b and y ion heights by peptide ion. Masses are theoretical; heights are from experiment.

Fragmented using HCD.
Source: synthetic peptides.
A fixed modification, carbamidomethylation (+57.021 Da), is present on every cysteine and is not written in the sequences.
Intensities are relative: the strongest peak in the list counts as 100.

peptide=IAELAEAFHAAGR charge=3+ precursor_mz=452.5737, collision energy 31
175.119	25	y1+
185.128	88	b2+
232.140	14	y2+
256.140	24	y5++
303.178	27	y3+
314.171	61	b3+
329.675	15	y6++
365.193	36	y7++
374.215	61	y4+
429.714	36	y8++
465.233	100	y9++
511.274	83	y5+
521.775	74	y10++
586.296	40	y11++
621.815	44	y12++
658.342	62	y6+
729.379	70	y7+
858.422	55	y8+
929.459	61	y9+
1042.543	12	y10+

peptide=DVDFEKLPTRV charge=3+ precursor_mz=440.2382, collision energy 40
118.086	5	y1+
215.103	11	b2+
236.648	7	y4++
274.187	3	y2+
330.130	8	b3+
357.237	1	y6++
375.235	9	y3+
472.288	100	y4+
552.806	3	y9++
585.372	38	y5+
713.467	20	y6+
842.509	14	y7+

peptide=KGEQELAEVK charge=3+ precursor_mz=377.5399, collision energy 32
147.113	82	y1+
186.124	43	b2+
223.634	11	y4++
246.181	83	y2+
315.166	15	b3+
375.224	15	y3+
443.225	21	b4+
446.261	100	y4+
559.345	29	y5+
572.267	40	b5+
685.352	2	b6+

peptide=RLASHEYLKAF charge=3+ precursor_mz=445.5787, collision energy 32
166.086	93	y1+
183.113	2	y3++
237.123	27	y2+
270.192	2	b2+
283.164	49	b5++
341.230	10	b3+
347.685	100	b6++
365.218	23	y3+
428.262	64	b4+
429.217	80	b7++
454.237	4	y7++
478.302	10	y4+
485.759	20	b8++
549.806	12	b9++
565.320	35	b5+
585.325	29	b10++
641.366	8	y5+
694.363	32	b6+
770.408	6	y6+
857.426	20	b7+
970.510	22	b8+

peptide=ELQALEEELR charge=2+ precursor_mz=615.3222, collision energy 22
175.119	11	y1+
243.134	15	b2+
288.203	9	y2+
371.193	19	b3+
394.711	2	y6++
417.246	11	y3+
442.230	16	b4+
494.259	42	y8++
546.288	33	y4+
550.801	5	y9++
555.314	12	b5+
675.331	100	y5+
684.356	3	b6+
788.415	61	y6+
813.399	2	b7+
859.452	69	y7+
942.441	1	b8+
987.511	25	y8+
1055.526	2	b9+

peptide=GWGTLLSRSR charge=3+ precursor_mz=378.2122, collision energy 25
244.108	8	b2+
309.688	1	y5++
366.230	2	y6++
416.754	4	y7++
445.264	100	y8++

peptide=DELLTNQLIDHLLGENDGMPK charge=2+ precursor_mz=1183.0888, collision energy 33
147.113	13	y1+
244.166	100	y2+
245.077	47	b2+
358.161	60	b3+
375.206	3	y3+
432.228	28	y4+
471.245	16	b4+
547.254	9	y5+
572.293	11	b5+
661.297	9	y6+
686.336	3	b6+
790.340	3	y7+
814.394	12	b7+
847.361	36	y8+
897.446	4	y16++
927.478	12	b8+
947.970	14	y17++
960.445	26	y9+
1004.512	12	y18++
1061.054	6	y19++
1073.530	13	y10+
1210.589	20	y11+
1292.648	9	b11+
1325.615	18	y12+
1405.732	4	b12+
1438.699	14	y13+
1518.816	11	b13+
1551.784	11	y14+

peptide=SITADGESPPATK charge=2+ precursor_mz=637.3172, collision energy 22
201.123	33	b2+
302.171	26	b3+
373.208	7	b4+
451.217	9	y9++
486.735	12	y10++
513.303	21	y5+
537.259	100	y11++
600.335	19	y6+
674.299	2	b7+
729.378	9	y7+
761.331	9	b8+
786.399	2	y8+
901.426	72	y9+
972.463	33	y10+
1073.511	56	y11+

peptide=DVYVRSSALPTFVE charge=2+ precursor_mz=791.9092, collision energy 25
148.060	7	y1+
215.103	5	b2+
247.129	26	y2+
378.166	4	b3+
394.197	8	y3+
477.234	2	b4+
495.245	1	y4+
496.264	7	b9++
544.790	6	b10++
592.298	75	y5+
595.314	12	b11++
633.336	4	b5+
668.848	14	b12++
705.382	7	y6+
718.383	10	b13++
720.367	1	b6+
807.400	3	b7+
878.437	13	b8+
991.521	100	b9+
1106.584	2	y10+
1189.621	16	b11+
1205.652	2	y11+
1336.690	24	b12+
1368.716	1	y12+
1435.758	2	b13+

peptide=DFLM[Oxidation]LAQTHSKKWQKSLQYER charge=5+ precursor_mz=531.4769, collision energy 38
175.119	100	y1+
263.103	34	b2+
304.162	12	y2+
376.187	7	b3+
462.251	12	y7++
467.225	26	y3+
526.280	7	y8++
573.309	13	y13+++
595.283	27	y4+
606.992	9	y14+++
619.320	13	y9++
620.326	6	b15+++
673.357	34	y16+++
683.367	13	y10++
708.367	27	y5+
711.052	11	y17+++
747.415	7	y11++
790.931	15	y12++
795.400	48	y6+
859.460	11	y13++
909.984	15	y14++
923.495	24	y7+
1051.553	11	y8+

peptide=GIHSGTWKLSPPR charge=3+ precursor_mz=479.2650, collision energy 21
308.172	40	b3+
369.224	40	y3+
434.227	20	b8++
456.257	100	y4+
490.769	60	b9++
534.285	20	b10++
564.812	100	y10++
569.341	80	y5+
633.341	80	y11++
739.352	40	b7+

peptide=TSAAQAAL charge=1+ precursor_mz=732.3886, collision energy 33
132.102	11	y1+
189.087	25	b2+
203.139	11	y2+
260.124	83	b3+
331.161	100	b4+
459.220	39	b5+
530.257	63	b6+
601.294	16	b7+